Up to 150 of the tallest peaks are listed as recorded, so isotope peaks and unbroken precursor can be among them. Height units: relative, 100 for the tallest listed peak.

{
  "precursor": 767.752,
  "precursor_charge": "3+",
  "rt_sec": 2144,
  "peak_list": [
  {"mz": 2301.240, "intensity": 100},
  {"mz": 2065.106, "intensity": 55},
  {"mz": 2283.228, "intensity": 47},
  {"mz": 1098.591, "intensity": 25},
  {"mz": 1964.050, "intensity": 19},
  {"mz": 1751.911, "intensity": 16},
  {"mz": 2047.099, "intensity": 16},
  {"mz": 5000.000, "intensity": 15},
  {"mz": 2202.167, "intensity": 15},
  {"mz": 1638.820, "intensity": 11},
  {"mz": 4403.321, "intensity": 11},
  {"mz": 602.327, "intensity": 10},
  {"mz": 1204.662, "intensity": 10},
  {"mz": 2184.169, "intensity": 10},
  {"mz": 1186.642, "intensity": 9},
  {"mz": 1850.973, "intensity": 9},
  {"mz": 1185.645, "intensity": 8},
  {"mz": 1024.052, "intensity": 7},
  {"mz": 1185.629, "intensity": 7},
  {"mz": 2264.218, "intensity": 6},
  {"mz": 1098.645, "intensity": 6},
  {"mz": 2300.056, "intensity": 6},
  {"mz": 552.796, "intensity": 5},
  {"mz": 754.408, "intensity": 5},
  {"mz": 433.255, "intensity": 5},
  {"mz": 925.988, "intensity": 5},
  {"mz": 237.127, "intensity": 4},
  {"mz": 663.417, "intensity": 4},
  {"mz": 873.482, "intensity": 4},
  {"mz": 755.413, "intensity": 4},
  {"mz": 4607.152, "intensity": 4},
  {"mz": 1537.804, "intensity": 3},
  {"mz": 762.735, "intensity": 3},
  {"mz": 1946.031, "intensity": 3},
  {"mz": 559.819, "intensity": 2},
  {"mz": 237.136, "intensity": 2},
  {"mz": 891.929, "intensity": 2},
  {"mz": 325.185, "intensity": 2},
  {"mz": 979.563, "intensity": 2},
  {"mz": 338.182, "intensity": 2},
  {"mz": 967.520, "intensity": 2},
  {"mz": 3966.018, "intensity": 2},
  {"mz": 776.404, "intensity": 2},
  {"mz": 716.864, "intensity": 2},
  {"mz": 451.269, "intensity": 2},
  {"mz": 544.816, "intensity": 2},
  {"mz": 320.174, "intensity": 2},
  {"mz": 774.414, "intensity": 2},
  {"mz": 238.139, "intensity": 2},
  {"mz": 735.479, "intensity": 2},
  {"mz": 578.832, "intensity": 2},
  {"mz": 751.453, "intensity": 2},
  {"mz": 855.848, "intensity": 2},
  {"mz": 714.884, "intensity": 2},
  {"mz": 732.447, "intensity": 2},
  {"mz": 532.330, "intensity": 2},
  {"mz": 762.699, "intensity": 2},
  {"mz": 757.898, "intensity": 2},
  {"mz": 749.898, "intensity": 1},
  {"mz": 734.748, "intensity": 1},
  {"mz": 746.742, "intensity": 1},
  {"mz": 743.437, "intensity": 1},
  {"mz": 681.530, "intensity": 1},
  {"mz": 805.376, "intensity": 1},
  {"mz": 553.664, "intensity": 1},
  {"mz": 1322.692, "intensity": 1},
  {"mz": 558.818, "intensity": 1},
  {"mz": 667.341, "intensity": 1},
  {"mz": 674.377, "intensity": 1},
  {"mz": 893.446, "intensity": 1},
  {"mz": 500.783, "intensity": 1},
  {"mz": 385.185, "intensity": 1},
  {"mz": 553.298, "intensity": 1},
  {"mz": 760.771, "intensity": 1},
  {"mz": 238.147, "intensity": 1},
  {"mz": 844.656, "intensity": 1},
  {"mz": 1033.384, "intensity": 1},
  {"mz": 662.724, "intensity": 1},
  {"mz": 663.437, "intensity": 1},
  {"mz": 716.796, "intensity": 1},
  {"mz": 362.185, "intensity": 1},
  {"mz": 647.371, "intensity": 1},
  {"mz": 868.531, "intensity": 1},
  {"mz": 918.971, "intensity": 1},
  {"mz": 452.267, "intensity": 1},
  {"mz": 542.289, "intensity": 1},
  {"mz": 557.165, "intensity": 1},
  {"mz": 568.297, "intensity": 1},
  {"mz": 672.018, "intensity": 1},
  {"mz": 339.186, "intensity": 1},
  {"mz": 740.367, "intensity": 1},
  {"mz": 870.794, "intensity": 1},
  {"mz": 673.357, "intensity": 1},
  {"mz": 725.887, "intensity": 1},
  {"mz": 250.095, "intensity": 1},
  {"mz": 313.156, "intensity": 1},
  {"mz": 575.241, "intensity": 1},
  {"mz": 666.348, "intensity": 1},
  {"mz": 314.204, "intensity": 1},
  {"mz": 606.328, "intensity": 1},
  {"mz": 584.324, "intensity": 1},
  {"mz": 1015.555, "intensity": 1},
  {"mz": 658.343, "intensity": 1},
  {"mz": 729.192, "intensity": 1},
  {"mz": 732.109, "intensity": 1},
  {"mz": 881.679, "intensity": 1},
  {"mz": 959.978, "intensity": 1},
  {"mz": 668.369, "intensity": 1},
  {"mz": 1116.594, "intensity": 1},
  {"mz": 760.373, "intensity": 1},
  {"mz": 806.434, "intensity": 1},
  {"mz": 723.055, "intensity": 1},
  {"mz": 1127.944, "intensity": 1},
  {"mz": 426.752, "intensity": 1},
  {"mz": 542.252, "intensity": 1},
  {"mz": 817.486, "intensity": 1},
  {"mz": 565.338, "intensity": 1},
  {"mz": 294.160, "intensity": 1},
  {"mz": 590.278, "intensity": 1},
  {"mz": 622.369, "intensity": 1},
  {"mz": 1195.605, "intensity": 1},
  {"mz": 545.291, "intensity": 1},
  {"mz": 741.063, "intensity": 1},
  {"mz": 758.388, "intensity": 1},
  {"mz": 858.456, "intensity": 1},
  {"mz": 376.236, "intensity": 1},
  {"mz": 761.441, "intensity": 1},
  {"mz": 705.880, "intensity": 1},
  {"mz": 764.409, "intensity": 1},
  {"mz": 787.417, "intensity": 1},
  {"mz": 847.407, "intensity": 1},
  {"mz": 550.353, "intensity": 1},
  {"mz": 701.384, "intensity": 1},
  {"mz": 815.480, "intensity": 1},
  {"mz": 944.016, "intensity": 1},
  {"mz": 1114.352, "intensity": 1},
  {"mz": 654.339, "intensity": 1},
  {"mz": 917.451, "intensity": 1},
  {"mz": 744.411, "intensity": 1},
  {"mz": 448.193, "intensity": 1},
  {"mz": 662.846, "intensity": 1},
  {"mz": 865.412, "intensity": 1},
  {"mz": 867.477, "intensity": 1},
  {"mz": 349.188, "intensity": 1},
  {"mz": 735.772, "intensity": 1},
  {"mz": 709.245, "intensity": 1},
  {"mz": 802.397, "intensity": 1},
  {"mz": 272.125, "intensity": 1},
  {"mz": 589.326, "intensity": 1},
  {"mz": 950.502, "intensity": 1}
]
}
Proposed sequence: VHTIVISTQHSPQVTQEQLR (prob. 0.99)
Modifications: none; Molecular formula: C99H165N31O32; Backbone bonds with an ion: 13 of 19; Residues whose order the peaks leave open: T8-Q9, P12-Q13, Q16-R20
Fragment ions: 237.136: b2 | 320.174: b3-H2O | 325.185: int. PQV | 338.182: b3 | 339.186: b3+i | 433.255: b4-H2O | 451.269: b4 | 532.330: b5-H2O | 558.818: b10(2+) | 602.327: b11(2+) | 663.417: b6 | 673.357: y5 | 705.880: b13-H2O(2+) | 714.884: b13(2+) | 716.864: y12-H2O(2+) | 732.447: b7-H2O | 764.409: b14(2+) | 774.414: y6 | 776.404: y13(2+) | 806.434: b15-NH3(2+) | 873.482: y7 | 925.988: y16(2+) | 979.563: b9 | 1024.052: y18-H2O(2+) | 1098.591: y9 | 1185.629: y10 | 1185.645: b11-H2O | 1186.642: b11-NH3 | 1322.692: y11 | 1638.820: y14 | 1751.911: y15 | 1850.973: y16 | 1946.031: y17-H2O | 1964.050: y17 | 2047.099: y18-H2O | 2065.106: y18 | 2184.169: y19-H2O | 2202.167: y19 | 2301.240: parent

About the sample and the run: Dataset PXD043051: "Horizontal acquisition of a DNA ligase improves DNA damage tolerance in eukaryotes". Sample organism: Adineta vaga. Sample details: material: whole animal soluble protein extract. For digestion, trypsin was used. What were the spectra measured on? timsTOF Pro.